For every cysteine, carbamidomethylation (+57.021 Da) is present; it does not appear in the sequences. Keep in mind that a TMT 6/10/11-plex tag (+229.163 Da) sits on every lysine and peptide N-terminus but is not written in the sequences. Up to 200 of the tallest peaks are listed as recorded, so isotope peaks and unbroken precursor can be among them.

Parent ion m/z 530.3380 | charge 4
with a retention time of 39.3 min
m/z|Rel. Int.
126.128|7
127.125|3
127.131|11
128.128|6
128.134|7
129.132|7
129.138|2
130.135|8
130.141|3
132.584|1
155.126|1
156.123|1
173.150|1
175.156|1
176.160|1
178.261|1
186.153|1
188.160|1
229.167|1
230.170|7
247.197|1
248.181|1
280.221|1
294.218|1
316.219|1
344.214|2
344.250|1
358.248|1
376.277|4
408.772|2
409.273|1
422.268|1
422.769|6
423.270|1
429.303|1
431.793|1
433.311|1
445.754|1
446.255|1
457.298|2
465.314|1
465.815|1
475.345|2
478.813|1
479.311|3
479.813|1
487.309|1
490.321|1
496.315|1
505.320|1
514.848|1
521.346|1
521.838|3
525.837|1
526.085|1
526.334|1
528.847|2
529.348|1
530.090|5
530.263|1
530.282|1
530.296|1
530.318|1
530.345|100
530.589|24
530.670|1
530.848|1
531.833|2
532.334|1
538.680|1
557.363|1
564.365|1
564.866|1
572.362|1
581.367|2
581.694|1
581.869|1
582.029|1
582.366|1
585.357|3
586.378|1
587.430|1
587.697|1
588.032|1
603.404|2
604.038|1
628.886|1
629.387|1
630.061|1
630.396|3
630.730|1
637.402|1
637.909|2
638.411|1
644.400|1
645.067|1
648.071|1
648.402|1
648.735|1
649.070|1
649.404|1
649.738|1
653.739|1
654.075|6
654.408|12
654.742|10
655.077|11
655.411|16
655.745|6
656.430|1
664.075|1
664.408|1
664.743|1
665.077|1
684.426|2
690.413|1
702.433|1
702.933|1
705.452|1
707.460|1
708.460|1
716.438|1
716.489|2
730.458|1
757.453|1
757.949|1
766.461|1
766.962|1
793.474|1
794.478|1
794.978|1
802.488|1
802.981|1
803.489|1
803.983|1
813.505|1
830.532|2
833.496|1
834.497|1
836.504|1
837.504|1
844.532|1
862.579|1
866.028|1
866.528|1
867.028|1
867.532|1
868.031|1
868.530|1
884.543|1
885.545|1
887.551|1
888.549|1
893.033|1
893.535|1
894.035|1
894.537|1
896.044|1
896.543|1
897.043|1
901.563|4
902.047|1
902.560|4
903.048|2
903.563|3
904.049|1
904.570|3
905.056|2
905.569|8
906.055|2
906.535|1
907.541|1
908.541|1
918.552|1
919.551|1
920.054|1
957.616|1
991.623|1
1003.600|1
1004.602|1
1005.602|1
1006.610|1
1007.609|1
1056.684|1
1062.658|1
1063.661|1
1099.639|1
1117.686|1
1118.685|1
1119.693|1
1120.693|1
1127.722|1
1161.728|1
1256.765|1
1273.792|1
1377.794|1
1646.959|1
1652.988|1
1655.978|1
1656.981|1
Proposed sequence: KQEIVAEKEK (confidence 99%)
Modifications: only the fixed ones | Chemical formula: C84[13C]16H172N18[15N]4O26 | Calculated monoisotopic mass: 2117.3231 Da | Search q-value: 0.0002 | Residues the ladder does not order: none
What each peak is: [(376.28, "y(1)"), (505.32, "y(2)"), (862.58, "y(3)"), (431.79, "y(3) 2+"), (991.62, "y(4)"), (496.32, "y(4) 2+"), (1062.66, "y(5)"), (1161.73, "y(6)"), (581.37, "y(6) 2+"), (637.91, "y(7) 2+"), (702.43, "y(8) 2+"), (766.46, "y(9) 2+"), (587.43, "b(1)"), (294.22, "b(1) 2+"), (358.25, "b(2) 2+"), (844.53, "b(3)"), (422.77, "b(3) 2+"), (957.62, "b(4)"), (479.31, "b(4) 2+"), (1056.68, "b(5)"), (1127.72, "b(6)"), (564.37, "b(6) 2+"), (1256.77, "b(7)"), (628.89, "b(7) 2+"), (538.68, "b(8) 3+"), (581.69, "b(9) 3+"), (487.31, "y(2)-H2O"), (572.36, "y(6)-H2O 2+"), (757.45, "y(9)-H2O 2+"), (757.95, "y(9)-NH3 2+"), (525.84, "precursor-H2O 4+"), (526.09, "precursor-NH3 4+"), (230.17, "intact tag"), (126.13, "tag reporter"), (127.13, "tag reporter"), (127.13, "tag reporter"), (128.13, "tag reporter"), (128.13, "tag reporter"), (129.13, "tag reporter"), (129.14, "tag reporter"), (130.14, "tag reporter"), (130.14, "tag reporter"), (423.27, "b(3) 2+ iso1"), (479.81, "b(4) 2+ iso1"), (526.33, "precursor-NH3 4+ iso1"), (564.87, "b(6) 2+ iso1"), (581.87, "y(6) 2+ iso1"), (582.03, "b(9) 3+ iso1"), (582.37, "b(9) 3+ iso2"), (629.39, "b(7) 2+ iso1"), (638.41, "y(7) 2+ iso1"), (702.93, "y(8) 2+ iso1"), (766.96, "y(9) 2+ iso1"), (1063.66, "y(5) iso1")]

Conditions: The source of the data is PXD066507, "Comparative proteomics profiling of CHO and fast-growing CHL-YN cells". Sample source (organism): Cricetulus griseus. Sample details: tmt channels: CHO-K1-IgG cells, CHL-YN-IgG cells, lung tissue (triplicates); fraction: 12. Proteins were digested with trypsin. Fragmentation: HCD; instrument: Orbitrap Fusion Lumos.